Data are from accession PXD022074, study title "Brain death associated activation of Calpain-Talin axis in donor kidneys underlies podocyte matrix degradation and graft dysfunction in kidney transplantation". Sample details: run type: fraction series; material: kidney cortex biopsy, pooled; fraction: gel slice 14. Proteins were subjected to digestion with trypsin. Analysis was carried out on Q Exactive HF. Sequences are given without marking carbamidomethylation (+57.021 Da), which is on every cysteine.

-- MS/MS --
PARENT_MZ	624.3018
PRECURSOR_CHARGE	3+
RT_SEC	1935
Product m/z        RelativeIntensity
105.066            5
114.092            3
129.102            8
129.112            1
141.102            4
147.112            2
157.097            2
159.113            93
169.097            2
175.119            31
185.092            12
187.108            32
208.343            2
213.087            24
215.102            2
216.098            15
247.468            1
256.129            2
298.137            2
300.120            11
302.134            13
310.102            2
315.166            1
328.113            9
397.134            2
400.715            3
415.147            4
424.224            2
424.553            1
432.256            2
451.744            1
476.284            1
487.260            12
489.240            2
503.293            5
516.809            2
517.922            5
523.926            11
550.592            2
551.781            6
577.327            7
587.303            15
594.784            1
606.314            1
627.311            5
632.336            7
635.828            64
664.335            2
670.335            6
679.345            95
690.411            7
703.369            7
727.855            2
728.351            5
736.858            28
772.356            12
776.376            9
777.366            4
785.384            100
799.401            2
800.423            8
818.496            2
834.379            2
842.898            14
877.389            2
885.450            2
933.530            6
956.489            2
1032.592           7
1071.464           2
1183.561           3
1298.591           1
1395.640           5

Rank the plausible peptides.
SVDPDSPAEASGLRAQDR
Confidence: 99%

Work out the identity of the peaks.
| m/z | ion |
|---|---|
| 129.112 | Imm-R |
| 157.097 | int(SP-CO) |
| 159.113 | a2 |
| 169.097 | b2-H2O |
| 175.119 | y1 |
| 185.092 | int(SP) |
| 187.108 | b2 |
| 213.087 | int(DP) |
| 215.102 | int(VD) |
| 256.129 | int(SPA) |
| 298.137 | int(PAE) |
| 300.120 | int(PDS) |
| 302.134 | b3 |
| 328.113 | int(DPD) |
| 415.147 | int(DPDS) |
| 451.744 | y8(2+) |
| 487.260 | y9(2+) |
| 489.240 | y4 |
| 523.926 | y15(3+) |
| 551.781 | y10(2+) |
| 587.303 | y11(2+) |
| 627.311 | y12-NH3(2+) |
| 635.828 | y12(2+) |
| 670.335 | y13-H2O(2+) |
| 679.345 | y13(2+) |
| 727.855 | y14-H2O(2+) |
| 728.351 | y14-NH3(2+) |
| 736.858 | y14(2+) |
| 776.376 | y15-H2O(2+) |
| 785.384 | y15(2+) |
| 834.379 | y16-NH3(2+) |
| 842.898 | y16(2+) |
| 885.450 | y8-NH3 |
| 956.489 | y9-NH3 |
Another precursor seems to contribute: SQVDKLTLTSR, 2+, precursor 624.35. Ions: b2 216.098, b3 315.166, y4 476.284, y5 577.327, y6 690.411, y8 933.530